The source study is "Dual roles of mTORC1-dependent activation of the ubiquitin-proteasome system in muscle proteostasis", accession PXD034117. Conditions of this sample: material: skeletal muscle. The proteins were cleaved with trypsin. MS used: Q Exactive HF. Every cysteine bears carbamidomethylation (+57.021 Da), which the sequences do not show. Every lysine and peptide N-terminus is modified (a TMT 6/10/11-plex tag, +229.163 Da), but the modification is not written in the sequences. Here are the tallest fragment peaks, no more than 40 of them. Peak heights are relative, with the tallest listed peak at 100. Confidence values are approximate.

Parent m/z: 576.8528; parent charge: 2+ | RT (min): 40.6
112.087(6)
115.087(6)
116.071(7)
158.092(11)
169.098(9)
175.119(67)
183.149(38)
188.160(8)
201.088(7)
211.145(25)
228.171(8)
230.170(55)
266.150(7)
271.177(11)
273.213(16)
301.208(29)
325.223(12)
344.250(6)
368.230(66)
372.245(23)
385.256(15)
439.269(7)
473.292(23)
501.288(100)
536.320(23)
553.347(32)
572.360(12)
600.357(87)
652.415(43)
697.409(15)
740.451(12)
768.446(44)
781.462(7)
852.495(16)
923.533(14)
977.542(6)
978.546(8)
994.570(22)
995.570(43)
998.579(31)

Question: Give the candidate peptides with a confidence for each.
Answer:
1. AAEVPAPIR (prob. 99%)

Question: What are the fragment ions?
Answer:
- 175.119: y1
- 385.256: y3
- 553.347: y5
- 652.415: y6
- 781.462: y7
- 852.495: y8
- 301.208: b1
- 372.245: b2
- 501.288: b3
- 600.357: b4
- 697.409: b5
- 768.446: b6
- 158.092: y1-NH3
- 271.177: y2-NH3
- 368.230: y3-NH3
- 439.269: y4-NH3
- 536.320: y5-NH3
- 273.213: a1
- 344.250: a2
- 473.292: a3
- 572.360: a4
- 740.451: a6
- 169.098: internal PA
- 183.149: internal PI-CO
- 201.088: internal AE
- 211.145: internal PI
- 266.150: internal PAP
- 112.087: imm R-NH3
- 230.170: intact tag